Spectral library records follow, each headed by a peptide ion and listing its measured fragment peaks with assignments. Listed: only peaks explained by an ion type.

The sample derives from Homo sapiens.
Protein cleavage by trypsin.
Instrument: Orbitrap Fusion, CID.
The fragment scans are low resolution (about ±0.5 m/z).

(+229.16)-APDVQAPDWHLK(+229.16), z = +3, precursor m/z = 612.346
376.3, 100 "y1"
513.3, 63 "b3"
489.4, 52 "y2"
811.5, 40 "b6"
730.6, 39 "b11 2+"
1023.6, 31 "b8"
812.5, 26 "y4"
662.0, 25 "y9 2+"
674.1, 25 "b10 2+"
626.4, 22 "y3"
740.5, 21 "b5"
768.0, 18 "y11 2+"
314.0, 18 "y3 2+"
514.3, 15 "b3 isotope"
490.4, 14 "y2 isotope"
548.4, 12 "y7 2+"
Confidence in the match: 0.99